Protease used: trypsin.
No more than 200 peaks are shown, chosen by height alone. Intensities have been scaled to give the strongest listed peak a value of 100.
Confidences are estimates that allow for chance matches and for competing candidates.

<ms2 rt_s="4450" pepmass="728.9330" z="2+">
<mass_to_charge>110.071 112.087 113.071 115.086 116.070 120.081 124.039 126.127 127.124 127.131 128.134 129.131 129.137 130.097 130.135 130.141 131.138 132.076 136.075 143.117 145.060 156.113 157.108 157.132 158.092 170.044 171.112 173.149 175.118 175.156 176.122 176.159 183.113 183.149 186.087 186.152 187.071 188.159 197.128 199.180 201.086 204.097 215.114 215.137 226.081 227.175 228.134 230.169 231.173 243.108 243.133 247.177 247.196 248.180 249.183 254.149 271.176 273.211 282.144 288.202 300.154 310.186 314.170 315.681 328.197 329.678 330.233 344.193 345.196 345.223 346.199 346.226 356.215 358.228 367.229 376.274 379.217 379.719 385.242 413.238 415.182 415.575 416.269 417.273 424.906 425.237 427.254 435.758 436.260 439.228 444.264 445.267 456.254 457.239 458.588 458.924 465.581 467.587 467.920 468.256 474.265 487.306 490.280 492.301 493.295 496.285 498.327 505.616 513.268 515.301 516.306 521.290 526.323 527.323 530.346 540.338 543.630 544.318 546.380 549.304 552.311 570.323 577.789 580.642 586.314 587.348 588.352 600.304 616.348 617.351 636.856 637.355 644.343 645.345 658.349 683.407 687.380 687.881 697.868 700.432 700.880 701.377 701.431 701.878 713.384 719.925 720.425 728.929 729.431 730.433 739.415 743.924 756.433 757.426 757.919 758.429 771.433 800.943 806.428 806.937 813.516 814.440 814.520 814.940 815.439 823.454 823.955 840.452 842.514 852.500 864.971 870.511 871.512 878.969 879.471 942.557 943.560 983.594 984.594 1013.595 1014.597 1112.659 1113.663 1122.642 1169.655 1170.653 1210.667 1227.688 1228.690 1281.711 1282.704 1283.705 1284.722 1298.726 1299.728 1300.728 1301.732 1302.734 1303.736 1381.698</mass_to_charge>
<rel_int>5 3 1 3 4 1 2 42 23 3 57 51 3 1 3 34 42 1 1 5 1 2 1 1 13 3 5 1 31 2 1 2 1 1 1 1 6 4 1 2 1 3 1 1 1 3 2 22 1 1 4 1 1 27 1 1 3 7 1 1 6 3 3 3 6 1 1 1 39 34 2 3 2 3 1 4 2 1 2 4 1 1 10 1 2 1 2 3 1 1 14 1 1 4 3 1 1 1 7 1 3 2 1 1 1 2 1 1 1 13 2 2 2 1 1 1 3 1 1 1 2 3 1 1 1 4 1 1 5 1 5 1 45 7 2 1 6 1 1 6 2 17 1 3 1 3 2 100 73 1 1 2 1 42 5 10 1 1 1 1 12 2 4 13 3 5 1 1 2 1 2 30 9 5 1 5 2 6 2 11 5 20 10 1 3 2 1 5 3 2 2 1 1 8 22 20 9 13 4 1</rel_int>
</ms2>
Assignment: [TMT6plex]-DVAEILLEGLR [0.99]
PTMs: a TMT 6/10/11-plex tag on the N-terminus; Chemical formula: C62[13C]4H114N15[15N]O20; Monoisotopic mass: 1455.8500 Da; Precursor mass error: +1.0 ppm; Observed mass: 1455.851 Da
Annotation:
y1 +R	175.118
y2 +L	288.202
y3 +G	345.223
y4 +E	474.265
y5 +L	587.348
y6 +L	700.432
y7 +I	813.516
y8 +E	942.557
y9 +A	1013.595
y10 +V	1112.659
b1 +[TMT6plex]-D	345.196
b2 +V	444.264
b3 +A	515.301
b4 +E	644.343
b5 +I	757.426
b6 +L	870.511
b7 +L	983.594
b9 +EG	1169.655
y1-H2O	157.108
y1-NH3	158.092
y2-NH3	271.176
y3-NH3	328.197
y4-H2O	456.254
y4-NH3	457.239
y5-NH3	570.323
y6-NH3	683.407
b5-H2O	739.415
b6-H2O	852.500
a2	416.269
a3	487.306
a4	616.348
a5	729.431
a6	842.514
p-H2O^2	719.925
p^2	728.929
internal VA-CO	143.117
internal VA	171.112
internal EG	187.071
internal IL-CO	199.180
internal AE	201.086
internal EI-CO	215.137
internal IL	227.175
internal EI	243.133
internal VAE-H2O	282.144
internal VAE	300.154
internal AEI	314.170
internal EIL	356.215
internal VAEI	413.238
internal AEIL	427.254
imm. R-NH3	112.087
tag ion	230.169
tag reporter	126.127
tag reporter	127.124
tag reporter	127.131
tag reporter	128.134
tag reporter	129.131
tag reporter	129.137
tag reporter	130.135
tag reporter	130.141
tag reporter	131.138
y1+i	176.122
tag ion+i	231.173
b1+i	346.199
y3+i	346.226
a2+i	417.273
b2+i	445.267
b3+i	516.306
y5+i	588.352
a4+i	617.351
b4+i	645.345
y6+i	701.431
p-H2O^2+i	720.425
a5+i	730.433
b5+i	758.429
y7+i	814.520
b6+i	871.512
y8+i	943.560
b7+i	984.594
y9+i	1014.597
y10+i	1113.663
b9+i	1170.653